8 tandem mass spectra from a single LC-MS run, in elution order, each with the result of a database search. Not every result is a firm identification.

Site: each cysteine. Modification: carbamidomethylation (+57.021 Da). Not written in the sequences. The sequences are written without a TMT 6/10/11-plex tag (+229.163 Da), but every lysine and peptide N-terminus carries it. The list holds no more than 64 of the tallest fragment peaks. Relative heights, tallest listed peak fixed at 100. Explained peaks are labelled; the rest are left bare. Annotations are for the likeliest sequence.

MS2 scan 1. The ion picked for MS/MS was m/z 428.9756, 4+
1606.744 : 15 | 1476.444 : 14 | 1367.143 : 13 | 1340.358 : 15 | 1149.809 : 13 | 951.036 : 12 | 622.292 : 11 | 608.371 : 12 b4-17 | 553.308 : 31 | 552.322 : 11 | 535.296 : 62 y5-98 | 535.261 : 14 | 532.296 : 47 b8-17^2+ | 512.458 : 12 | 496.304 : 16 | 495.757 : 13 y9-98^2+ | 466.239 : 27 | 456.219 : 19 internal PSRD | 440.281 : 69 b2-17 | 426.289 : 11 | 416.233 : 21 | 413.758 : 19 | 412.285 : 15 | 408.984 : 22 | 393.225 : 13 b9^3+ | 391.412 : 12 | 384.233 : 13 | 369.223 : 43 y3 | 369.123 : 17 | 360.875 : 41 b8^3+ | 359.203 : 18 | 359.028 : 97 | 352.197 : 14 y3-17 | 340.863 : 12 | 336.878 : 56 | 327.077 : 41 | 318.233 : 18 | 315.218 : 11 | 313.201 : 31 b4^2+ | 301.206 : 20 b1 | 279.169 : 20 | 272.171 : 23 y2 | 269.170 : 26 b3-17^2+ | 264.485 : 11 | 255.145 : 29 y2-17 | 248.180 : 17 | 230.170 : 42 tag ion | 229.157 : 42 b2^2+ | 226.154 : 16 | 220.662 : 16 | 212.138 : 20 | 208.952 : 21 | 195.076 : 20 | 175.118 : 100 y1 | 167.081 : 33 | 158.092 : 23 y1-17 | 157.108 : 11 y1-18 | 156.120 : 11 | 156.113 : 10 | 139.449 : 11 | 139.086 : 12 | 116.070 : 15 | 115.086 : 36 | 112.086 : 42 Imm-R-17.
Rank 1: ARPAPSRDPS[+79.9663]PPR (prob. 0.65); alternatively ARPAPS[+79.9663]RDPSPPR (prob. 0.35)

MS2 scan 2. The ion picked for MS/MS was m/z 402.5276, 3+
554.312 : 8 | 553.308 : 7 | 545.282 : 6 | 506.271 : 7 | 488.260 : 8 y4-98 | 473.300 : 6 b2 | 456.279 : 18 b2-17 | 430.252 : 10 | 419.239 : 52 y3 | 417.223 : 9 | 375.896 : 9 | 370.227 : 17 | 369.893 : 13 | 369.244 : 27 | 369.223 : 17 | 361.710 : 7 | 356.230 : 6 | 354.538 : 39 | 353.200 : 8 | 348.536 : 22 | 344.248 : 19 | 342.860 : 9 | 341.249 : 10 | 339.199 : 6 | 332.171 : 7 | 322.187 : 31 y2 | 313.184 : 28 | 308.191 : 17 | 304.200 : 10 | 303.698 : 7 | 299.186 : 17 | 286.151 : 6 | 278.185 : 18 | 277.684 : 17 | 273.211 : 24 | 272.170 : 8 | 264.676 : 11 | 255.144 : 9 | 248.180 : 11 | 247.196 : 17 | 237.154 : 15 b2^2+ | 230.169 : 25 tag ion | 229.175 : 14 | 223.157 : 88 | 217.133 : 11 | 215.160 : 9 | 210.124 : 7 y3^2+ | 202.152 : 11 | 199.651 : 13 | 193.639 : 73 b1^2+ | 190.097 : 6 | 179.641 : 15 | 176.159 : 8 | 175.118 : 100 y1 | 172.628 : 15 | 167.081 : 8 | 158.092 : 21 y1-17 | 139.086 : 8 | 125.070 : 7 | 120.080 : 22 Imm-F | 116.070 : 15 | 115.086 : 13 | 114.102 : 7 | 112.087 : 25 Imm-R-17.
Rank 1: RSM[+15.9949]S[+79.9663]PFR (prob. 0.98)
Theoretical neutral mass: 1204.5627 Da
Intensity explained: 36%

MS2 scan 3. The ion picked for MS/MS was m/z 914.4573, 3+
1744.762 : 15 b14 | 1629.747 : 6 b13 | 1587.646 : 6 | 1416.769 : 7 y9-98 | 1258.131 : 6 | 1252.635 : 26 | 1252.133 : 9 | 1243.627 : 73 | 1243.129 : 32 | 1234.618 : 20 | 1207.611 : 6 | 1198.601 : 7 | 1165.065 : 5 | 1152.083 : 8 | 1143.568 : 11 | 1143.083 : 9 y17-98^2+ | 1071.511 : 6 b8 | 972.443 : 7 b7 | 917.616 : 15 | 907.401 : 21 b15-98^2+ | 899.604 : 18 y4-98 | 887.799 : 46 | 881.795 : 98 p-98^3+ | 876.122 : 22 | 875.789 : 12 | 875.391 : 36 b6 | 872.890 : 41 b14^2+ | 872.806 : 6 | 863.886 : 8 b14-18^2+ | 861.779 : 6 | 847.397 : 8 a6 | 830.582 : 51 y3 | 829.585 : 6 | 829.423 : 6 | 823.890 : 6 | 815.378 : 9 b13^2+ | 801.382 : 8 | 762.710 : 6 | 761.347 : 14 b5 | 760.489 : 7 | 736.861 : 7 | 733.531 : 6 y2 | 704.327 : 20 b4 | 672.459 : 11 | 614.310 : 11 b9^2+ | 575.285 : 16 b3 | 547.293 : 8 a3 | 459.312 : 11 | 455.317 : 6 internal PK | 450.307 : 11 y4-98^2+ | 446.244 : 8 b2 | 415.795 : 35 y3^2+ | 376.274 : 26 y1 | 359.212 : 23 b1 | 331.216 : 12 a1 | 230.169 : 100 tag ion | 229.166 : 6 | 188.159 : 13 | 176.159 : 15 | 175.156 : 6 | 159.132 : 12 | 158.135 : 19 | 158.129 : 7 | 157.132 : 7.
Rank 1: ESEEGNPVRGSEEDS[+79.9663]PKK (prob. 0.99)
Theoretical neutral mass: 2740.3525 Da
Intensity explained: 58%

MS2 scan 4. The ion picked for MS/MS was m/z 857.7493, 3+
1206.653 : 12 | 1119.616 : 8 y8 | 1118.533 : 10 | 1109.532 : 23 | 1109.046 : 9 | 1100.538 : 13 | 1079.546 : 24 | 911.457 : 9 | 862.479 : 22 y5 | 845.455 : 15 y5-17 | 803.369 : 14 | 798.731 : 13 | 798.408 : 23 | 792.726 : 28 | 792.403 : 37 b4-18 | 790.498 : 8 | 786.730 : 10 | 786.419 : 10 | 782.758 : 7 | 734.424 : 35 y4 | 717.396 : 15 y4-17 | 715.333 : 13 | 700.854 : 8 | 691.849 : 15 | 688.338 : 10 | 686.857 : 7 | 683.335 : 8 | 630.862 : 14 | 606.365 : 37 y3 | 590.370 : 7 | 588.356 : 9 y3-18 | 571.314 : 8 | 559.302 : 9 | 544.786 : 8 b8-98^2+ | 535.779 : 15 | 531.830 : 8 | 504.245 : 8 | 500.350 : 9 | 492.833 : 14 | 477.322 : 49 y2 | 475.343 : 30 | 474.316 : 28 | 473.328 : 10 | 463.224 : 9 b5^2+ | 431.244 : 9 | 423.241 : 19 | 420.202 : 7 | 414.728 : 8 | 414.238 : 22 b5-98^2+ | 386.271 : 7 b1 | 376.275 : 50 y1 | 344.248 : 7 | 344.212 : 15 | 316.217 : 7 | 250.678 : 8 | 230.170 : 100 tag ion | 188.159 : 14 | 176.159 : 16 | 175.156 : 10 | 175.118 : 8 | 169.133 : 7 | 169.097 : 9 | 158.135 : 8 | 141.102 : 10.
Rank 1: RRS[+79.9663]TDSSSVS[+79.9663]GSLQQETK (prob. 0.20); alternatively RRS[+79.9663]TDSSSVSGS[+79.9663]LQQETK (prob. 0.15); alternatively RRSTDSSS[+79.9663]VS[+79.9663]GSLQQETK (prob. 0.10); alternatively RRST[+79.9663]DSSSVS[+79.9663]GSLQQETK (prob. 0.10); alternatively none of these (prob. 0.45)

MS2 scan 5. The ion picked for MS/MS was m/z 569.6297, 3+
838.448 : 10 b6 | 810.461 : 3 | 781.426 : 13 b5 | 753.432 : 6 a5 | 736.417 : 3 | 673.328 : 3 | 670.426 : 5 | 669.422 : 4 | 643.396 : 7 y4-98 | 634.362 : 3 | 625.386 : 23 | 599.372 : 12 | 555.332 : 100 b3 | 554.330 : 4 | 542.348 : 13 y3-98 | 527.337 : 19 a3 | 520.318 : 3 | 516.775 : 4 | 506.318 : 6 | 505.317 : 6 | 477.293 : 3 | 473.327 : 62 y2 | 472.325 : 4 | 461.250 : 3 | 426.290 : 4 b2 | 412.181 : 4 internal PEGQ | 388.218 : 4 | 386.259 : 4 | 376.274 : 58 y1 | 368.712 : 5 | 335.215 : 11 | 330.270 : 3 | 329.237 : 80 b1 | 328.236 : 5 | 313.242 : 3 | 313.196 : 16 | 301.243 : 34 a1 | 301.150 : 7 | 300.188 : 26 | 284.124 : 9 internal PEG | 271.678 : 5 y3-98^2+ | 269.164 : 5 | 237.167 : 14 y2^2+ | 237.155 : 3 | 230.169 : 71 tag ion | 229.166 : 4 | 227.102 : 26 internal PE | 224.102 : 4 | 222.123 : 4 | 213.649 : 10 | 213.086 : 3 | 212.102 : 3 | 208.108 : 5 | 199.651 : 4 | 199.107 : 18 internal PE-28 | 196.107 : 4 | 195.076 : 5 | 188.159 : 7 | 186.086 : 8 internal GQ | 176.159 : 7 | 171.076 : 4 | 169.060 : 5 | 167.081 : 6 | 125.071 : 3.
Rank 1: VPEPEGQTS[+79.9663]PK (prob. 0.98)
Theoretical neutral mass: 1705.8694 Da
Intensity explained: 68%

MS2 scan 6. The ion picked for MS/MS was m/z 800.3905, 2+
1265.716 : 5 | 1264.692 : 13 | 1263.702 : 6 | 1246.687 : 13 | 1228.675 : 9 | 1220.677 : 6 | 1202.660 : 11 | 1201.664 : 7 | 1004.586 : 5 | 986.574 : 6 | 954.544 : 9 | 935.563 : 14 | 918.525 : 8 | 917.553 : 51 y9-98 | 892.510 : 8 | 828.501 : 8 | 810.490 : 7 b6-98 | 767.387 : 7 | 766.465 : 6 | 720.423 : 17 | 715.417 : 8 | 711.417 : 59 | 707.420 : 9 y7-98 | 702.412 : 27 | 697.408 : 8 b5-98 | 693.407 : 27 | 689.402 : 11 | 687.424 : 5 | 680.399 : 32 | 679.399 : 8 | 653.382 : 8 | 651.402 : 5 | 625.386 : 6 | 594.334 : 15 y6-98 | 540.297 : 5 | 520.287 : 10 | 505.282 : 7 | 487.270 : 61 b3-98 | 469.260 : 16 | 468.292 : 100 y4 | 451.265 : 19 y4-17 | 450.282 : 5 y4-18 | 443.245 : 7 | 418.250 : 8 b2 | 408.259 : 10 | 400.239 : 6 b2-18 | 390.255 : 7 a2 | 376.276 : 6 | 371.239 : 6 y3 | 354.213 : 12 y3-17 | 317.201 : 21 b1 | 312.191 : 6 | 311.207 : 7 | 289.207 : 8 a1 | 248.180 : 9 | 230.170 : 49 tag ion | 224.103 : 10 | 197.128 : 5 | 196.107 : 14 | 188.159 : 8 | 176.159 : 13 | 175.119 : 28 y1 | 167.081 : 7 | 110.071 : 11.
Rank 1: STS[+79.9663]PIIGS[+79.9663]PPVR (prob. 0.90); alternatively ST[+79.9663]SPIIGS[+79.9663]PPVR (prob. 0.10)
Theoretical neutral mass: 1598.7673 Da
Intensity explained: 45%

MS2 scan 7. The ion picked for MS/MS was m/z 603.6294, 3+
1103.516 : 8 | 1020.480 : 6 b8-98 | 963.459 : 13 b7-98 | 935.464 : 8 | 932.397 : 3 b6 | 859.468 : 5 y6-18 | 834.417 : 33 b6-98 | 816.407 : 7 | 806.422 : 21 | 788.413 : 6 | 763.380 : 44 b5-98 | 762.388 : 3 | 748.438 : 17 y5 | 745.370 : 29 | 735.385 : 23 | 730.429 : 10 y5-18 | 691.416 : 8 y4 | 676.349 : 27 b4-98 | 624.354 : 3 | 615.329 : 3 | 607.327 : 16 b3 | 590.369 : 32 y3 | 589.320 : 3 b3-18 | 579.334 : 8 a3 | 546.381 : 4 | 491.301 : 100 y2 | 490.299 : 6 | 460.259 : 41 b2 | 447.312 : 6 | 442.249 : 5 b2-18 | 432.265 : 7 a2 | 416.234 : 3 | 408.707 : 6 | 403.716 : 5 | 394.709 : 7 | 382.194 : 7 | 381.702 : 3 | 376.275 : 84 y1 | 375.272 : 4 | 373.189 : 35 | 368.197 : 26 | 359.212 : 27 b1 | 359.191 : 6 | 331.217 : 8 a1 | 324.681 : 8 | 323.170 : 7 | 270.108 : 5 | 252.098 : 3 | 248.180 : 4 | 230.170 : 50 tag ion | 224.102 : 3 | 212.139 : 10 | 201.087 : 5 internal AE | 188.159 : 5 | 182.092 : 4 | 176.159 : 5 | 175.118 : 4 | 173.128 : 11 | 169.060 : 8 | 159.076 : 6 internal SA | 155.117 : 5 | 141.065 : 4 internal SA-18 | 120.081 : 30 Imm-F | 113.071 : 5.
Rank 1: ETFS[+79.9663]SAEGTVDK (prob. 0.75); alternatively ETFSS[+79.9663]AEGTVDK (prob. 0.25)

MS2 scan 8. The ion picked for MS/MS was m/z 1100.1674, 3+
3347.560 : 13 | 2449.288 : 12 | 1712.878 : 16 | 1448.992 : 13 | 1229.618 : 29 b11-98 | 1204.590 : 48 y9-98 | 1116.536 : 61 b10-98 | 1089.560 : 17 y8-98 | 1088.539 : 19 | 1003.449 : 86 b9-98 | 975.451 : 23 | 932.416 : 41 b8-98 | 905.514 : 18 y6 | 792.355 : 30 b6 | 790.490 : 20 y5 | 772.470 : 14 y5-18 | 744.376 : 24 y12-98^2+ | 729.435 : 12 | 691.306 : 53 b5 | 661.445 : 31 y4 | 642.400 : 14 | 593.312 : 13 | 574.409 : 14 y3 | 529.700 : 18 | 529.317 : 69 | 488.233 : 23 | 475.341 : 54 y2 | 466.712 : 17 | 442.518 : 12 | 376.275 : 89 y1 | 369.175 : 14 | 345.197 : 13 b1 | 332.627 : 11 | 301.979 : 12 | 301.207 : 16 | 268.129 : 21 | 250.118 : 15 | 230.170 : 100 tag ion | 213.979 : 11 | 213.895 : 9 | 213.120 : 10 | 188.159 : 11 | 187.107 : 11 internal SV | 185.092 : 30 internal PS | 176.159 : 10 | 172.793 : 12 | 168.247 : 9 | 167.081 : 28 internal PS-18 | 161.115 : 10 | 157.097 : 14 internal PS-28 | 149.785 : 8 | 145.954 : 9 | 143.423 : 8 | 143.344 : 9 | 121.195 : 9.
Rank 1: DSGSDTAS[+79.9663]AIIPSTTPSVDS[+79.9663]DDESVVK (prob. 0.98)
Theoretical neutral mass: 3297.4832 Da
Intensity explained: 63%

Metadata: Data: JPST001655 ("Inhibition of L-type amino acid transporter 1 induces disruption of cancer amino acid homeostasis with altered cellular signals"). Biological source: Homo sapiens. Tryptic phosphopeptides enriched by Fe(III)-IMAC, TMT 10-plex labeled, mixed, high pH C18 fractionated; nano LC-MS/MS on Q Exactive, MS2-based TMT quantitation. Sample details: material: biliary tract cancer cells; strain: KKU-055; time: 30 min; extract: Fe(III)-IMAC phosphopeptide enrichment. The sample was digested using trypsin. Spectra were acquired on Q Exactive.